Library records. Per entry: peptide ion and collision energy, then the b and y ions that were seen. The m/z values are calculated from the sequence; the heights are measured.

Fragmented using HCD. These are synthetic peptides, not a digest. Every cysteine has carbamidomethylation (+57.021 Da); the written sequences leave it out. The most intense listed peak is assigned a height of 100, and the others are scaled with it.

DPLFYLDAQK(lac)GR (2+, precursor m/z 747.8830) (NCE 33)
1282.68 9.5 "y10"
1169.59 65.4 "y9"
1022.53 100.0 "y8"
859.46 55.9 "y7"
749.39 4.7 "b6"
746.38 46.4 "y6"
636.30 8.3 "b5"
631.35 43.4 "y5"
560.32 4.3 "y4"
473.24 17.6 "b4"
432.26 5.7 "y3"
326.17 52.4 "b3"
232.14 5.7 "y2"
213.09 30.5 "b2"
175.12 19.6 "y1"

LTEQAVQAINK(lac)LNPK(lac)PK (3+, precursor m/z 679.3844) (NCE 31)
1564.91 1.1 "y13"
1495.81 4.6 "b13"
1266.74 5.7 "y10"
1195.70 3.2 "y9"
1082.62 50.9 "y8"
1068.57 5.4 "b10"
968.58 28.5 "y7"
954.53 25.6 "b9"
911.51 3.5 "y15++"
841.44 39.3 "b8"
770.40 29.1 "b7"
768.46 72.5 "y6"
655.38 61.0 "y5"
642.35 17.1 "b6"
634.85 11.4 "b11++"
541.33 100.0 "y4"
472.24 5.8 "b4"
444.28 14.2 "y3"
344.18 14.7 "b3"
271.17 14.7 "y4++"
244.17 91.7 "y2"
215.14 44.4 "b2"
147.11 89.0 "y1"

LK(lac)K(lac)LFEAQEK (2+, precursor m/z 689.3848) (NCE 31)
1064.56 52.5 "y8"
864.45 33.9 "y7"
751.36 12.0 "y6"
632.84 7.3 "y9++"
627.41 3.6 "b4"
604.29 9.5 "y5"
532.78 4.7 "y8++"
514.32 20.7 "b3"
475.25 11.8 "y4"
404.21 10.0 "y3"
314.21 26.1 "b2"
276.16 3.8 "y2"
147.11 100.0 "y1"

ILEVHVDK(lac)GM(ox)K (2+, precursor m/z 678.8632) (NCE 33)
1210.61 7.3 "b10"
1130.55 41.1 "y9"
1063.58 10.0 "b9"
1006.56 7.5 "b8"
1001.51 27.0 "y8"
902.44 70.5 "y7"
806.44 10.8 "b7"
765.38 40.8 "y6"
691.41 12.9 "b6"
666.31 36.5 "y5"
622.32 25.3 "y10++"
592.35 15.7 "b5"
565.78 19.7 "y9++"
551.29 28.4 "y4"
501.26 20.7 "y8++"
455.29 6.8 "b4"
451.72 44.2 "y7++"
356.22 74.0 "b3"
351.17 15.9 "y3"
294.15 6.9 "y2"
227.18 100.0 "b2"
147.11 25.6 "y1"

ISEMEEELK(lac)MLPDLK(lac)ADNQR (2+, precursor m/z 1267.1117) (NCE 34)
1685.89 6.1 "y13"
1572.81 16.0 "y12"
1372.69 27.5 "y11"
1241.65 35.1 "y10"
1128.56 100.0 "y9"
961.42 4.3 "b8"
916.48 26.3 "y7"
848.33 6.8 "b7"
809.37 3.2 "b13++"
803.40 8.5 "y6"
719.29 5.5 "b6"
603.28 11.3 "y5"
532.25 5.6 "y4"
461.21 2.9 "b4"
417.22 29.3 "y3"
330.17 4.8 "b3"
303.18 3.8 "y2"
201.12 4.0 "b2"
175.12 19.3 "y1"

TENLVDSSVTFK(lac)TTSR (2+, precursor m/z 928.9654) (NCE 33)
1399.71 30.6 "y12"
1300.64 79.1 "y11"
1098.58 19.7 "y9"
1011.55 16.0 "y8"
912.48 58.0 "y7"
811.43 16.6 "y6"
664.36 14.6 "y5"
593.31 11.5 "y10++"
557.29 7.4 "b5"
464.25 18.7 "y4"
458.22 38.8 "b4"
363.20 7.8 "y3"
345.14 100.0 "b3"
262.15 5.8 "y2"
231.10 66.5 "b2"
175.12 35.4 "y1"

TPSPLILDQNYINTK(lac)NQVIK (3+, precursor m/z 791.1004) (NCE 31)
1649.85 7.3 "y13"
1406.76 8.5 "y11"
1242.64 4.1 "b11"
1135.62 3.4 "y19++"
1129.66 31.4 "y9"
1113.09 5.5 "b19++"
1079.57 50.9 "b10"
1016.57 100.0 "y8"
1007.02 7.3 "b17++"
965.53 45.5 "b9"
902.53 41.1 "y7"
837.47 31.1 "b8"
801.48 11.6 "y6"
722.44 4.1 "b7"
609.36 62.8 "b6"
601.37 29.2 "y5"
565.33 3.0 "y9++"
508.79 3.3 "y8++"
496.28 13.1 "b5"
487.32 1.6 "y4"
451.77 13.7 "y7++"
401.25 9.2 "y6++"
383.19 46.1 "b4"
359.27 4.0 "y3"
301.19 3.8 "y5++"
286.14 36.7 "b3"
260.20 51.5 "y2"
244.17 9.8 "y4++"
199.11 32.8 "b2"
147.11 70.5 "y1"

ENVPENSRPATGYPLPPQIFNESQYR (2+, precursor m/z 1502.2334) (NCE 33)
1625.79 69.4 "b15"
1588.81 37.1 "y13"
1437.71 76.3 "y25++"
1378.68 100.0 "y11"
1218.11 37.7 "y21++"
926.43 44.2 "b8"
553.27 76.7 "y4"
244.09 29.8 "b2"
175.12 60.3 "y1"

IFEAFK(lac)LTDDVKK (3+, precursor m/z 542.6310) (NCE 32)
1365.73 0.5 "y11"
1236.68 12.7 "y10"
1165.65 13.7 "y9"
1018.58 31.0 "y8"
818.46 100.0 "y7"
808.42 12.0 "b6"
756.90 20.5 "y12++"
740.39 0.3 "b12++"
705.38 90.3 "y6"
683.37 21.3 "y11++"
618.85 29.5 "y10++"
608.31 8.2 "b5"
604.33 33.7 "y5"
583.33 41.5 "y9++"
509.79 11.7 "y8++"
489.30 26.8 "y4"
461.24 20.6 "b4"
390.20 10.4 "b3"
374.28 22.3 "y3"
275.21 40.2 "y2"
261.16 81.3 "b2"
245.16 5.7 "y4++"
147.11 53.2 "y1"

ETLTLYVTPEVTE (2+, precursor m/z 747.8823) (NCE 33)
921.49 3.6 "b8"
820.45 5.4 "b7"
774.39 2.0 "y7"
721.38 5.8 "b6"
675.32 26.2 "y6"
574.27 44.3 "y5"
558.31 7.4 "b5"
445.23 12.5 "b4"
348.18 8.9 "y3"
344.18 8.7 "b3"
249.11 100.0 "y2"
231.10 30.9 "b2"
148.06 40.6 "y1"

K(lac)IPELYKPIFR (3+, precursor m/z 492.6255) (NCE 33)
1065.61 16.4 "y8"
936.57 42.3 "y7"
823.48 46.3 "y6"
660.42 32.0 "y5"
653.39 2.7 "b5"
638.38 5.1 "y10++"
581.83 100.0 "y9++"
540.30 3.5 "b4"
532.32 98.8 "y4"
468.79 14.2 "y7++"
435.27 7.4 "y3"
412.24 3.6 "y6++"
330.71 3.2 "y5++"
322.19 5.9 "y2"
314.21 10.8 "b2"
266.67 7.7 "y4++"
175.12 17.2 "y1"

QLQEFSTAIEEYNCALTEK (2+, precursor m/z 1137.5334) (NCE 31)
1904.86 5.2 "y16"
1775.82 23.0 "y15"
1628.75 38.1 "y14"
1541.72 19.3 "y13"
1440.67 70.4 "y12"
1369.63 52.3 "y11"
1276.61 9.4 "b11"
1256.55 100.0 "y10"
1147.56 6.1 "b10"
1127.50 58.3 "y9"
1018.52 17.3 "b9"
1016.96 16.8 "y17++"
998.46 14.9 "y8"
905.44 28.9 "b8"
888.41 12.4 "y15++"
835.40 24.2 "y7"
771.36 4.6 "y13++"
733.35 1.9 "b6"
721.35 28.6 "y6"
685.32 10.5 "y11++"
646.32 17.4 "b5"
564.26 1.5 "y9++"
561.32 21.1 "y5"
499.25 58.3 "b4"
490.29 22.9 "y4"
377.20 66.3 "y3"
370.21 26.2 "b3"
242.15 45.7 "b2"
147.11 28.5 "y1"

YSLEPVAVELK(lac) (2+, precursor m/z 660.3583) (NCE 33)
1156.65 13.4 "y10"
1069.61 14.0 "y9"
956.53 16.6 "y8"
827.49 100.0 "y7"
730.43 6.3 "y6"
631.37 20.9 "y5"
560.33 11.9 "y4"
493.23 3.6 "b4"
461.26 15.6 "y3"
414.25 19.3 "y7++"
364.19 5.0 "b3"
251.10 24.6 "b2"

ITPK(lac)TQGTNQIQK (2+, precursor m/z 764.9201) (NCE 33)
1314.70 37.8 "y11"
1217.65 13.4 "y10"
1017.53 63.7 "y9"
1013.53 1.6 "b9"
916.48 13.2 "y8"
788.43 24.2 "y7"
731.40 4.8 "y6"
708.38 5.8 "y12++"
657.85 100.0 "y11++"
630.36 6.4 "y5"
609.33 3.6 "y10++"
516.31 3.2 "y4"
512.31 1.8 "b4"
509.27 3.3 "y9++"
388.26 6.7 "y3"
275.17 14.2 "y2"
215.14 10.8 "b2"
147.11 9.4 "y1"